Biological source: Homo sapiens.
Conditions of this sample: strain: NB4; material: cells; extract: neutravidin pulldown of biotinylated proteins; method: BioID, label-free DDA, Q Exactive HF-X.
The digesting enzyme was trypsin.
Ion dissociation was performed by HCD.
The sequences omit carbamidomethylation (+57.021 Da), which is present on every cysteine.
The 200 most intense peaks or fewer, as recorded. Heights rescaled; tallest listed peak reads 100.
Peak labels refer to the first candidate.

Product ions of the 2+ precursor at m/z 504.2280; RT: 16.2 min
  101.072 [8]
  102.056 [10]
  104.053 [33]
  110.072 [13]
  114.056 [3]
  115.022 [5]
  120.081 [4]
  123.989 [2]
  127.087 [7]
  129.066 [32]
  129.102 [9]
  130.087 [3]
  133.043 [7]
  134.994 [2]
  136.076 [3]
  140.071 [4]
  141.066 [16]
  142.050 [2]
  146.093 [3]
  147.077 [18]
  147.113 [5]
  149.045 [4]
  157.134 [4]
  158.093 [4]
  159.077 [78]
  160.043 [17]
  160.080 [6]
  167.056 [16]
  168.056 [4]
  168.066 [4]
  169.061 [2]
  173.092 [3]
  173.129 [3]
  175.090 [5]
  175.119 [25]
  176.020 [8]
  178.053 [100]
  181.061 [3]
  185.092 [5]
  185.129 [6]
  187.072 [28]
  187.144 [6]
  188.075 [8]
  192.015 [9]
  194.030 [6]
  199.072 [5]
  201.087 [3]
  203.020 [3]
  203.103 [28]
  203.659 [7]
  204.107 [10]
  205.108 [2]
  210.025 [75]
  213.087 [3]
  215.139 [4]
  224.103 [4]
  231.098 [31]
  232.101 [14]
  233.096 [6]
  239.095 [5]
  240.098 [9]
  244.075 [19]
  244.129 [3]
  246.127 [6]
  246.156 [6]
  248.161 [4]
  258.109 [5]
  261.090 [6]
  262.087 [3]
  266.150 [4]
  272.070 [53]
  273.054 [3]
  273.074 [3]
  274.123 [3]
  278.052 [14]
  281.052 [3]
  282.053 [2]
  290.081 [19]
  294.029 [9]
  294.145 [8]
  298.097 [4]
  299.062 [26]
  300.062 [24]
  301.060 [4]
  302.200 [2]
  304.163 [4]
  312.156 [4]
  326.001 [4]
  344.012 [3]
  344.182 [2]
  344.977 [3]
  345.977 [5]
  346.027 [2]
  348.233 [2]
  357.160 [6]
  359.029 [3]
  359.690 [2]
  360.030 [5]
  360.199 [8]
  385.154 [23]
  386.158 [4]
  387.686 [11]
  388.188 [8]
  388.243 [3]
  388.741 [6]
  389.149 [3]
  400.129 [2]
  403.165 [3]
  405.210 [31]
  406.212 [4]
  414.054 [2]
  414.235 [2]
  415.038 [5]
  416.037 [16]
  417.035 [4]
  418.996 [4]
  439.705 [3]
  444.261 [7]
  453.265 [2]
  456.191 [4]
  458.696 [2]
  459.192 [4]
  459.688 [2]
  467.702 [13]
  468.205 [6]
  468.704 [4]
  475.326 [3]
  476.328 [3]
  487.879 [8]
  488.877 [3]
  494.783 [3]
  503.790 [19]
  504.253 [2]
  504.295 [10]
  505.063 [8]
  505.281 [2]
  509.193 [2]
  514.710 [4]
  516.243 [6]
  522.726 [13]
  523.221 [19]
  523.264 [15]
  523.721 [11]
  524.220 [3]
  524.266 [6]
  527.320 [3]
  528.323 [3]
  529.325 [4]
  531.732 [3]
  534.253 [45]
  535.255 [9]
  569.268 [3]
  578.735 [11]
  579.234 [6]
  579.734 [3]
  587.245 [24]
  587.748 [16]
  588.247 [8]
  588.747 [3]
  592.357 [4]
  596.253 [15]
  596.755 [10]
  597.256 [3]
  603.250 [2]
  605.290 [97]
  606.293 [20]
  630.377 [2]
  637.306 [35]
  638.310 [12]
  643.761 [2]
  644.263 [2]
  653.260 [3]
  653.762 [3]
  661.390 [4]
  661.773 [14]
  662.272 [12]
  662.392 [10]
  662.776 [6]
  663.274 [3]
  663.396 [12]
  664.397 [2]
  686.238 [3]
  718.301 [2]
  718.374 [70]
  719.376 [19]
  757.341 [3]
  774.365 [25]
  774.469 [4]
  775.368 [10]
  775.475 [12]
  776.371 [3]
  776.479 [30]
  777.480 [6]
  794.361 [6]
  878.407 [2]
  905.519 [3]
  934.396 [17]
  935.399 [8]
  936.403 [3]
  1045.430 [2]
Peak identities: 102.056 is a(1) | 133.043 is imm(C(cam)) | 158.093 is y(1)-NH3 | 175.119 is y(1) | 262.087 is a(2) | 272.070 is b(2)-H2O | 273.074 is b(2)-H2O 13C | 290.081 is b(2) | 294.145 is y(5)-H2O(2+) | 304.163 is y(2) | 359.690 is y(6)(2+) | 385.154 is b(3)-H2O | 386.158 is b(3)-H2O 13C | 403.165 is b(3) | 405.210 is y(3) | 406.212 is y(3) 13C | 439.705 is y(7)(2+) | 456.191 is b(4)-H2O | 516.243 is y(4)-H2O | 534.253 is y(4) | 535.255 is y(4) 13C | 603.250 is b(5) | 605.290 is y(5) | 606.293 is y(5) 13C | 718.374 is y(6) | 719.376 is y(6) 13C | 878.407 is y(7)
Candidate peptides:
1) ECLAETER	99%
Modifications: only the fixed ones; Elemental formula: C39H66N12O17S; Precursor error: +2.5 ppm; Matched intensity: 24%; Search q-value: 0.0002; Neutral mass: 1006.441 Da
Looks chimeric with: TELADKVTK (2+, m/z 502.79): 147.113 is y(1) | 231.098 is b(2) | 248.161 is y(2) | 344.182 is b(3) | 475.326 is y(4) | 661.390 is y(6) | 774.469 is y(7)